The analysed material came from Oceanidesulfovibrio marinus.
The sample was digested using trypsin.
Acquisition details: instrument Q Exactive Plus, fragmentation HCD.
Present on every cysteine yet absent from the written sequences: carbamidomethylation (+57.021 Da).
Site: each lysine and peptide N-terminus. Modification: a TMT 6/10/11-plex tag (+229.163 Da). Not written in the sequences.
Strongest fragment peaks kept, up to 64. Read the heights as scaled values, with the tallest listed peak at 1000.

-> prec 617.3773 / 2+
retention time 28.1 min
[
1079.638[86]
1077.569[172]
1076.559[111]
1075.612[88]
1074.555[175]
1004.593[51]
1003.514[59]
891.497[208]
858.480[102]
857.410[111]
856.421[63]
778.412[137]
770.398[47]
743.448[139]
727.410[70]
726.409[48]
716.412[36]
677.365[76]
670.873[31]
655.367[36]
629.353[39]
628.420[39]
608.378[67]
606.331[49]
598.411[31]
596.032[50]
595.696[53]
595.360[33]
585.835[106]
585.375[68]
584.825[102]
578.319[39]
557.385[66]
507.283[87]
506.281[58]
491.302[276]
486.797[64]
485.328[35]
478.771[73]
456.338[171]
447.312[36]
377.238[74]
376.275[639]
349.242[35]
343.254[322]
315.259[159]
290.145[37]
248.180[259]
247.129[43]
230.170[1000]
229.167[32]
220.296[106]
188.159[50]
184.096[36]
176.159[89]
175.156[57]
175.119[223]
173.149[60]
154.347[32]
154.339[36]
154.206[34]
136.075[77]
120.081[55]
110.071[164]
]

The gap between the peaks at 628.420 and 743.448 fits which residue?
Gap 115.028: aspartate (D), residue mass 115.027.

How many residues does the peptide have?
It contains 7 residues.

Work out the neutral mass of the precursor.
1232.740 Da. Working: subtract the proton mass 1.00728 from the m/z, then multiply by 2.

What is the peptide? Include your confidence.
{"IITADDK": 0.99}

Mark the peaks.
230.17 is intact tag; 315.26 is a1; 343.25 is b1; 376.28 is y1; 456.34 is b2; 491.30 is y2; 557.39 is b3; 606.33 is y3; 628.42 is b4; 677.37 is y4; 743.45 is b5; 778.41 is y5; 858.48 is b6; 891.50 is y6

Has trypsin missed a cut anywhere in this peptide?
Missed cleavages: none.

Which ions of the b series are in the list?
b1, b2, b3, b4, b5 and b6.

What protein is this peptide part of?
23S rRNA (Uracil(1939)-C(5))-methyltransferase RlmD (rlmD, A0ABX6NH68), residues 222 to 228; the same sequence is also encoded elsewhere (other genes: 1).